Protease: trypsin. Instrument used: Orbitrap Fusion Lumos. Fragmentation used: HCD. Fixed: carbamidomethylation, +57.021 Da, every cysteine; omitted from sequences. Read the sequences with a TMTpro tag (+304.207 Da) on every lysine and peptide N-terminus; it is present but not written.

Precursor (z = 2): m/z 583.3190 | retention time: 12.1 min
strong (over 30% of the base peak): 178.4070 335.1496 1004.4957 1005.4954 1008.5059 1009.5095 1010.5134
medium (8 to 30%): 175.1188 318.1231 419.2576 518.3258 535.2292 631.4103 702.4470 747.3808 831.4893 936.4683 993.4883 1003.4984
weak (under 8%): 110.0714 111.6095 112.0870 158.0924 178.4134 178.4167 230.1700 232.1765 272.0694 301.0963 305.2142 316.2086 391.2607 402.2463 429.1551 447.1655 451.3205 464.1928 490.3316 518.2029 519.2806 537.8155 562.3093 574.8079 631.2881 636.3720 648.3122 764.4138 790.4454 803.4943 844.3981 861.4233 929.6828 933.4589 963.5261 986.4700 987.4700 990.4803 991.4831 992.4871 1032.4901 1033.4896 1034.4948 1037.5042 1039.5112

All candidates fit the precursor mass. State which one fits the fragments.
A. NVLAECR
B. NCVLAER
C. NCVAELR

A: NVLAECR. Series b and y, matched ions: 11 for A, 3 for B and 3 for C.

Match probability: 0.99
Explained peaks:
| m/z | ion |
|---|---|
| 335.15 | y2 |
| 831.49 | b5 |
| 518.33 | b2 |
| 631.41 | b3 |
| 175.12 | y1 |
| 702.45 | b4 |
| 419.26 | b1 |
| 318.12 | y2-NH3 |
| 535.23 | y4 |
| 747.38 | y6 |
| 574.81 | parent-NH3++ |
| 158.09 | y1-NH3 |
| 490.33 | a2 |
| 305.21 | intact tag |
| 648.31 | y5 |
| 803.49 | a5 |
| 447.17 | y3-NH3 |
| 518.20 | y4-NH3 |
| 112.09 | R-NH3 immonium |
| 631.29 | y5-NH3 |
| 464.19 | y3 |
| 391.26 | a1 |